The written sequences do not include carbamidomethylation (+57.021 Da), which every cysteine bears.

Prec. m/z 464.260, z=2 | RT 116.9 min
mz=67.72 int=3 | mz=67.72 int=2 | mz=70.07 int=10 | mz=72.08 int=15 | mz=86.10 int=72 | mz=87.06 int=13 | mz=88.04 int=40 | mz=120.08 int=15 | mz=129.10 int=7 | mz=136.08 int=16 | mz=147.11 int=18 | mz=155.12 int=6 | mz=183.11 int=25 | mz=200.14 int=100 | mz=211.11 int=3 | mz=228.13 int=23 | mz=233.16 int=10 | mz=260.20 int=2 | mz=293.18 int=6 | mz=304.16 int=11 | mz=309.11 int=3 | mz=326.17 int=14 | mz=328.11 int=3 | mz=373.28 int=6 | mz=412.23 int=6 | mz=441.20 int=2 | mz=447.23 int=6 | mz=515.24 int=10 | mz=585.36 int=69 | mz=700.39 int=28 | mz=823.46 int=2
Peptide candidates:
1. NLDPDLLK, 0.99
Monoisotopic mass: 926.5073 Da; Intensity explained: 76%; Bonds covered: 5 of 7; Precursor neutral mass: 926.505 Da
Annotation: 70.07 (imm P), 86.10 (imm L/I), 87.06 (a1), 88.04 (imm D), 129.10 (y1-H2O), 147.11 (y1), 200.14 (a2), 211.11 (b2-NH3), 228.13 (b2), 260.20 (y2), 293.18 (y5 2+), 326.17 (internal LDP), 328.11 (internal DPD), 373.28 (y3), 441.20 (internal LDPD), 585.36 (y5), 700.39 (y6)

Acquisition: The sample analysed here came from Pseudomonas putida KT2440. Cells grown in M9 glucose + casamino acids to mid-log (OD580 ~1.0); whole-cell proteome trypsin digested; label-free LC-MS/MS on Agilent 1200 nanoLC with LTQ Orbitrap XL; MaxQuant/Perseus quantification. Experimental condition: strain: PaW85 (KT2440 isogenic); material: whole cells; genotype: rluA deletion; medium: M9 glucose + casamino acids; time: mid-log phase. The digestion used trypsin. Instrument | LTQ Orbitrap XL.